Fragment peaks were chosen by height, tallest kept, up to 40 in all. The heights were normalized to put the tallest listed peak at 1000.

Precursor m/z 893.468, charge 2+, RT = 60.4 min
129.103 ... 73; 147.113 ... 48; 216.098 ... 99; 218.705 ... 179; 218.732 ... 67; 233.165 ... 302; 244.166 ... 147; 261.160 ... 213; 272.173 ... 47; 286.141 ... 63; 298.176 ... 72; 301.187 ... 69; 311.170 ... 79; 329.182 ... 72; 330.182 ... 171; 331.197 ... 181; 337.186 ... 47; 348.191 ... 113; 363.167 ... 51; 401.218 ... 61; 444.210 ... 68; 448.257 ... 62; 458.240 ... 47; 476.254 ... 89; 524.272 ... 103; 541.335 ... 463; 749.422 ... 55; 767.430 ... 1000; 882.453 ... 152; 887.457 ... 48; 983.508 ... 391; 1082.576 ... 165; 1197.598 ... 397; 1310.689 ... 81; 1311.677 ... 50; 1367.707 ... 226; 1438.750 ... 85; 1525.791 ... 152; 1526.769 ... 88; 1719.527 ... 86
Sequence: IFSAGLDVTDPEPLSPK [99%]
Modifications: none
Molecular formula: C81H128N18O27
Share of listed intensity explained: 86%
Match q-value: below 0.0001
Observed mass: 1784.921 Da
Stretches of unproven order: I1-F2, P11-E12, P13-L14
Peak identities:
129.103 ... 73 <y1-H2O>; 147.113 ... 48 <y1>; 216.098 ... 99 <int SAG>; 218.705 ... 179 <n/a>; 218.732 ... 67 <n/a>; 233.165 ... 302 <a2>; 244.166 ... 147 <y2>; 261.160 ... 213 <b2>; 272.173 ... 47 <n/a>; 286.141 ... 63 <int GLD>; 298.176 ... 72 <int PLS>; 301.187 ... 69 <n/a>; 311.170 ... 79 <n/a>; 329.182 ... 72 <int SAGL>; 330.182 ... 171 <b3-H2O>; 331.197 ... 181 <y3>; 337.186 ... 47 <n/a>; 348.191 ... 113 <b3>; 363.167 ... 51 <int FSAG>; 401.218 ... 61 <b4-H2O>; 444.210 ... 68 <n/a>; 448.257 ... 62 <a5>; 458.240 ... 47 <b5-H2O>; 476.254 ... 89 <b5>; 524.272 ... 103 <int PEPLS>; 541.335 ... 463 <y5>; 749.422 ... 55 <y7-H2O>; 767.430 ... 1000 <y7>; 882.453 ... 152 <y8>; 887.457 ... 48 <n/a>; 983.508 ... 391 <y9>; 1082.576 ... 165 <y10>; 1197.598 ... 397 <y11>; 1310.689 ... 81 <y12>; 1311.677 ... 50 <n/a>; 1367.707 ... 226 <y13>; 1438.750 ... 85 <y14>; 1525.791 ... 152 <y15>; 1526.769 ... 88 <n/a>; 1719.527 ... 86 <n/a>

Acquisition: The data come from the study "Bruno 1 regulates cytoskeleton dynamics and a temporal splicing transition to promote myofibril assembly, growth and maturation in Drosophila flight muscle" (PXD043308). Derived from Drosophila melanogaster. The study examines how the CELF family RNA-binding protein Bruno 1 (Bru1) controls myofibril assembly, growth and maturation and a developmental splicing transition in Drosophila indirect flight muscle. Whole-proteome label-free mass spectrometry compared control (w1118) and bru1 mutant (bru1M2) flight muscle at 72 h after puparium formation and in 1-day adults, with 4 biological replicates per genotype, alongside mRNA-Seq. Cleavage enzyme: trypsin. Spectra were recorded on Q Exactive HF using HCD fragmentation.